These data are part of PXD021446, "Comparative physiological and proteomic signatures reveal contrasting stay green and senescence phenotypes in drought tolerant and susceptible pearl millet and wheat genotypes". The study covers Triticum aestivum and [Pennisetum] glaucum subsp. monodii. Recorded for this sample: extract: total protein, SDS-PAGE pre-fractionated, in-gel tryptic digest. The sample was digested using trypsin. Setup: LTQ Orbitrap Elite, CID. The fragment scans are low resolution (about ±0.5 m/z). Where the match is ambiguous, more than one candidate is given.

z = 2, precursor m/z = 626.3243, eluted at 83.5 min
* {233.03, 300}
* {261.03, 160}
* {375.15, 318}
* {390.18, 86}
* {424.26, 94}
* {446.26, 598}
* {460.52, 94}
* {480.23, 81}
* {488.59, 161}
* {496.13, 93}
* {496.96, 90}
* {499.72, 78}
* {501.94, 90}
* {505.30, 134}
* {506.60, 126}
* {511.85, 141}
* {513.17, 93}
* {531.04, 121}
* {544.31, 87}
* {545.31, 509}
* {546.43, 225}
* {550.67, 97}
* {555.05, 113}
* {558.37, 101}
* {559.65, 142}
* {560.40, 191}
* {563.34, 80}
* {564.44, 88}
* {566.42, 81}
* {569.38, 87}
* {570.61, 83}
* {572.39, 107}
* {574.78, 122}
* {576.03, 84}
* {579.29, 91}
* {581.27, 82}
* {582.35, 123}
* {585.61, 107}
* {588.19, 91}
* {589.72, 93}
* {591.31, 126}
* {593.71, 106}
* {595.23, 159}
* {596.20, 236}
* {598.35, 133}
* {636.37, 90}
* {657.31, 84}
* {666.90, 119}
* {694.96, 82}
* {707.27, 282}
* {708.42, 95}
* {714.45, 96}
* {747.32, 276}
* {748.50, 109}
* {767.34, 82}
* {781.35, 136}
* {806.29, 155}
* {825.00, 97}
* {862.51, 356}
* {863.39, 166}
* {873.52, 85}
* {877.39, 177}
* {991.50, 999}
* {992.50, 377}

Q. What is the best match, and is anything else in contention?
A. FIEDMAVASLR
Confidence: firm, 99%

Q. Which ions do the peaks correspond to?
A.
991.50	y9
446.26	y4
545.31	y5
992.50	y9 isotope
862.51	y8
375.15	y3
233.03	a2
707.27	b6
747.32	y7
546.43	y5 isotope
877.39	b8
863.39	y8 isotope
261.03	b2
806.29	b7
505.30	b4
598.35	y6-H2O
748.50	y7 isotope
708.42	b6 isotope
390.18	b3